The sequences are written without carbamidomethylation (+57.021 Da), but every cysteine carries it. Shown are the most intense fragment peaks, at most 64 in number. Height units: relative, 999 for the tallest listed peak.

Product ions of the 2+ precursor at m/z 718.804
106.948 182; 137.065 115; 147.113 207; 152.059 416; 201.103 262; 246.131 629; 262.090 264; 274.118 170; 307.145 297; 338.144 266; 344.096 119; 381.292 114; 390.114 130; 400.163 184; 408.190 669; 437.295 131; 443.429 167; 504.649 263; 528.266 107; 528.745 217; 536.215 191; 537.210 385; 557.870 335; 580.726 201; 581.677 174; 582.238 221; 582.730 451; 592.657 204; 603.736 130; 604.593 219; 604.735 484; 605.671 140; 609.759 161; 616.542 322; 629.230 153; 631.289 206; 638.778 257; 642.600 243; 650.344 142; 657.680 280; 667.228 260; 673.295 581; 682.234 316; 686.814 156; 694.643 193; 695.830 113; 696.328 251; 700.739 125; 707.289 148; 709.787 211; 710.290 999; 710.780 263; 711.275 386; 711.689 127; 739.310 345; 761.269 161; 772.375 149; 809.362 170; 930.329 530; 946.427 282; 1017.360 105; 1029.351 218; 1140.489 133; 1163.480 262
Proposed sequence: CIGCHACAVTCK
Chance of being right: 99%
Molecular formula: C55H93N19O18S4
Monoisotopic mass: 1435.5829 Da
Backbone bonds with an ion: 8 of 11
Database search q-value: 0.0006
From protein: 4Fe-4S dicluster domain-containing protein (hmoA, I3R6N9)
Species: Haloferax mediterranei
Measured neutral mass: 1435.593 Da
Stretches of unproven order: G3-C4, A6-A8
Fragment annotation: 147.113 = y1, 307.145 = y2, 408.190 = y3, 809.362 = y7, 946.427 = y8, 1163.480 = y10, 582.238 = y10++, 638.778 = y11++, 274.118 = b2, 930.329 = b8, 246.131 = a2, 709.787 = p-H2O++, 710.290 = p-NH3++

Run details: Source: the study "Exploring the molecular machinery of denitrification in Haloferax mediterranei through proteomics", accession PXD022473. Source organism: Haloferax mediterranei ATCC 33500. Recorded for this sample: strain: R-4 (ATCC 33500); material: membrane fraction (detergent micelles); genotype: wild type; treatment: anaerobic with 50 mM nitrate (denitrifying); time: 6 days anaerobic incubation; medium: 20% salt water with 0.5% yeast extract; extract: Triton X-100 solubilised membrane proteins; method: reversed-phase peptide LC, positive ESI QTOF, Auto MS/MS. The proteins underwent trypsin digestion. Fragmentation was done with CID.